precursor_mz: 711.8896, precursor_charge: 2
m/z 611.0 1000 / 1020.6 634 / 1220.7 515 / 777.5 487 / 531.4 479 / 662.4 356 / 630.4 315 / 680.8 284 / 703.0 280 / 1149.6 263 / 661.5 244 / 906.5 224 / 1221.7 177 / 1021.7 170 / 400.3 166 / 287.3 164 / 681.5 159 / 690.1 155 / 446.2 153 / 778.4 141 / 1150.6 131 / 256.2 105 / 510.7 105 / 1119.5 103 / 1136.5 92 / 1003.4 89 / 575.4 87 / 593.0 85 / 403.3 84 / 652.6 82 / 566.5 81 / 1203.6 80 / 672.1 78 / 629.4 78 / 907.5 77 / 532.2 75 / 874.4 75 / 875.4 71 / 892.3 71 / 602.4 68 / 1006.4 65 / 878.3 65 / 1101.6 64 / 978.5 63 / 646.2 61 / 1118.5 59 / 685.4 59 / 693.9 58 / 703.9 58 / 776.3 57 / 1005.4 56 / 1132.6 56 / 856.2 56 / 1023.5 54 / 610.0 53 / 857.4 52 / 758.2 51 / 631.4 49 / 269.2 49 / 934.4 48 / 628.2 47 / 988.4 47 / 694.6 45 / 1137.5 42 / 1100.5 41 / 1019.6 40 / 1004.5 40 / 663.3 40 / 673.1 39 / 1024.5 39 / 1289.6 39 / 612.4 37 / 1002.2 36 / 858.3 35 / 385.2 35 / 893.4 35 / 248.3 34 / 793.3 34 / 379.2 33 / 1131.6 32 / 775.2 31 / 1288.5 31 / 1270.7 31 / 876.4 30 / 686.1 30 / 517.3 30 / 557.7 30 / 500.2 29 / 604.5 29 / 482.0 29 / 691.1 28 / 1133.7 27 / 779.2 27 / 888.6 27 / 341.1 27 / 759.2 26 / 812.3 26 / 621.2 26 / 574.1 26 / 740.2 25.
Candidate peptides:
#1 TTAENEFVMLK(+6)K(+6) (99%)
Mods: a heavy SILAC label on K11 and a heavy SILAC label on K12
Chemical formula: C50[13C]12H103N15O20S
Monoisotopic mass: 1421.7627 Da
Precursor error: +1.4 ppm
Order not fixed by the main ion series: none
Fragment assignments:
ion	m/z
b3-H2O	256.2
y2-H2O	269.2
y2	287.3
b4-H2O	385.2
y3	400.3
b4	403.3
b5-NH3	500.2
y8++	510.7
b5	517.3
y4	531.4
y4 M+1	532.2
y9-H2O++	566.5
y9++	575.4
y10++	611.0
y5-H2O	612.4
b6-H2O	628.2
y5	630.4
y5 M+1	631.4
b6	646.2
y11-H2O++	652.6
y11++	661.5
parent-H2O++	703.0
b7-NH3	776.3
y6	777.5
y6 M+1	778.4
b7	793.3
b8-H2O	874.4
b8	892.3
b8 M+1	893.4
y7	906.5
y7 M+1	907.5
b9-H2O	1005.4
b9-NH3	1006.4
y8	1020.6
y8 M+1	1021.7
b9	1023.5
b9 M+1	1024.5
b10-H2O	1118.5
b10-NH3	1119.5
y9-H2O	1131.6
y9-NH3	1132.6
y9-NH3 M+1	1133.7
b10	1136.5
b10 M+1	1137.5
y9	1149.6
y9 M+1	1150.6
y10-NH3	1203.6
y10	1220.7
y10 M+1	1221.7
b11	1270.7

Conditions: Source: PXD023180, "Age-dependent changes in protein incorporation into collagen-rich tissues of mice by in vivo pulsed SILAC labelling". Organism of origin: Mus musculus. Conditions of this sample: treatment: pulsed SILAC heavy lysine diet. Protein digestion was performed with trypsin. Which fragmentation method? CID. Low-resolution MS/MS; allow 0.5 m/z on fragment masses.